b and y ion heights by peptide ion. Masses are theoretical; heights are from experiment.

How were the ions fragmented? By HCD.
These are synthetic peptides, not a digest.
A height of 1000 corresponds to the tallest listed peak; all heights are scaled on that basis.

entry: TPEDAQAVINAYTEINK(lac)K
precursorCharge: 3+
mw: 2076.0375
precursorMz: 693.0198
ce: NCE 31
productMz: [147.113,199.108,347.229,443.177,574.356,642.273,703.398,713.310,804.446,812.378,925.463,967.509,1038.547,1152.589,1265.674]
int: [1000,688,237,116,313,182,211,268,682,263,95,221,66,389,109]
ann: ["y1+","b2+","y2+","b4+","y4+","b6+","y5+","b7+","y6+","b8+","b9+","y7+","y8+","y9+","y10+"]

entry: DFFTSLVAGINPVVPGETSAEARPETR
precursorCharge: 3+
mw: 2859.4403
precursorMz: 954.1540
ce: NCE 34
productMz: [175.119,263.103,276.167,410.171,502.262,700.842,711.335,729.400,750.376,848.437,905.458,938.462,962.000,990.511,1026.029,1075.564,1132.106,1175.622,1303.624,1400.676]
int: [542,284,245,167,112,407,69,102,112,393,257,72,200,826,1000,612,77,212,71,308]
ann: ["y1+","b2+","y2+","b3+","y4+","y13++","b6+","y6+","y14++","y16++","y17++","b9+","y18++","y19++","y20++","y21++","y22++","y23++","y12+","y13+"]

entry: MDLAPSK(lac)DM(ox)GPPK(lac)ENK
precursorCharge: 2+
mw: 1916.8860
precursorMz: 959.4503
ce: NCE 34
productMz: [247.075,360.159,687.367,744.356,784.420,841.441,1103.504,1487.705]
int: [1000,424,220,689,382,555,262,682]
ann: ["b2+","b3+","y5+","y12++","y6+","y7+","y9+","y12+"]

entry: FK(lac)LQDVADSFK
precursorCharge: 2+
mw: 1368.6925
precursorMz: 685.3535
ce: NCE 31
productMz: [147.113,284.142,294.181,348.192,381.213,455.219,461.276,496.240,567.277,589.334,611.819,666.346,704.361,781.373,803.430,909.431,989.494,1022.515,1222.631]
int: [181,4,57,1000,182,12,197,190,250,14,45,189,33,306,15,398,19,967,41]
ann: ["y1+","y5++","y2+","b2+","y3+","y8++","b3+","y4+","y5+","b4+","y10++","y6+","b5+","y7+","b6+","y8+","b8+","y9+","y10+"]

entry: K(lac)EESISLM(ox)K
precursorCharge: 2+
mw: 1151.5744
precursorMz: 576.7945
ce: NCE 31
productMz: [147.113,294.148,330.166,407.232,459.209,494.264,546.241,607.348,659.325,694.380,746.357,823.423,952.466]
int: [869,619,1000,297,472,518,115,169,109,486,8,969,460]
ann: ["y1+","y2+","b2+","y3+","b3+","y4+","b4+","y5+","b5+","y6+","b6+","y7+","y8+"]

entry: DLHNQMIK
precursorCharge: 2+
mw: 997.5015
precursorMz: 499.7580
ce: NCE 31
productMz: [147.113,229.118,260.152,260.197,304.643,317.173,366.177,370.163,385.703,391.237,426.705,442.245,480.220,519.296,608.279,633.339,739.319,770.398,852.403,883.482]
int: [717,49,6,156,55,8,179,31,1000,51,4,127,80,52,277,279,310,257,87,2]
ann: ["y1+","b2+","y4++","y2+","b5++","y5++","b3+","b6++","y6++","y3+","b7++","y7++","b4+","y4+","b5+","y5+","b6+","y6+","b7+","y7+"]

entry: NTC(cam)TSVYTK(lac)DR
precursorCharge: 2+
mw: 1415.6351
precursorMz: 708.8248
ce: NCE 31
productMz: [175.119,216.098,290.146,477.176,490.262,521.264,591.310,651.803,754.373,853.441,940.473,1041.521]
int: [1000,100,26,4,35,3,90,5,249,93,156,155]
ann: ["y1+","b2+","y2+","b4+","y3+","y8++","y4+","y10++","y5+","y6+","y7+","y8+"]

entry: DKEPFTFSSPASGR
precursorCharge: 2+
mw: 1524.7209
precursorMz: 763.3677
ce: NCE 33
productMz: [175.119,232.140,244.129,373.172,487.262,577.285,661.326,808.395,909.442,1056.511,1153.564,1282.606]
int: [334,76,219,400,119,75,190,215,319,169,1000,114]
ann: ["y1+","y2+","b2+","b3+","y5+","y11++","y7+","y8+","y9+","y10+","y11+","y12+"]

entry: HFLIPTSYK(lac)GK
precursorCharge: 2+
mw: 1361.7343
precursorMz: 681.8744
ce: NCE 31
productMz: [147.113,204.134,285.135,355.205,398.219,404.250,426.727,480.253,483.269,511.303,567.314,608.355,613.345,654.346,755.393,796.435,852.446,959.499,965.530,1078.614,1159.615,1225.683]
int: [541,178,925,45,610,211,77,3,18,168,96,13,10,114,54,120,1000,34,258,240,27,57]
ann: ["y1+","y2+","b2+","b6++","b3+","y3+","y7++","b8++","y8++","b4+","y4+","b5+","y10++","y5+","y6+","b7+","y7+","b8+","y8+","y9+","b9+","y10+"]

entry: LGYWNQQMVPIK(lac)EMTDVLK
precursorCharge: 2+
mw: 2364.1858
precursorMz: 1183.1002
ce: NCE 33
productMz: [147.113,171.113,260.197,334.176,359.265,520.255,575.340,706.380,835.423,1035.539,1120.524,1245.676,1344.744,1475.785,1603.843]
int: [192,85,154,114,57,80,85,115,86,145,79,1000,190,179,124]
ann: ["y1+","b2+","y2+","b3+","y3+","b4+","y5+","y6+","y7+","y8+","b9+","y10+","y11+","y12+","y13+"]

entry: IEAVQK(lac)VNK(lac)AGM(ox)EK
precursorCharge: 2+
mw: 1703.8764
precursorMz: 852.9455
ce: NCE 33
productMz: [147.113,243.134,276.155,314.171,413.239,423.191,480.212,551.249,613.343,646.829,715.371,741.414,751.365,840.483,865.408,964.477,1164.593,1292.651,1391.720,1462.757]
int: [95,920,25,1000,169,65,320,351,26,36,40,82,153,39,486,442,333,219,80,36]
ann: ["y1+","b2+","y2+","b3+","b4+","y3+","y4+","y5+","b10++","y10++","b12++","b6+","y6+","b7+","y7+","y8+","y9+","y10+","y11+","y12+"]

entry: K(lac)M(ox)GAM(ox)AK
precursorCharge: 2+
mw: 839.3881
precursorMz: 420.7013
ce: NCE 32
productMz: [147.113,218.150,348.159,365.185,405.180,436.222,476.217,493.244,623.253,640.279,694.290]
int: [181,178,162,51,21,136,139,1000,25,169,38]
ann: ["y1+","y2+","b2+","y3+","b3+","y4+","b4+","y5+","b5+","y6+","b6+"]

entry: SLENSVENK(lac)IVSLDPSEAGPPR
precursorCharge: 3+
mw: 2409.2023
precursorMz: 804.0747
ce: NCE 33
productMz: [175.119,201.123,330.166,357.182,369.224,405.709,426.246,444.209,497.283,531.241,537.259,626.326,630.309,713.358,810.410,873.395,925.437,1038.521,1073.511,1125.553,1186.595,1224.622,1337.706]
int: [76,172,59,18,66,120,90,84,111,26,64,63,56,82,1000,82,269,72,133,221,24,198,32]
ann: ["y1+","b2+","b3+","y7++","y3+","y8++","y4+","b4+","y5+","b5+","b9++","y6+","b6+","y7+","y8+","b8+","y9+","y10+","b9+","y11+","b10+","y12+","y13+"]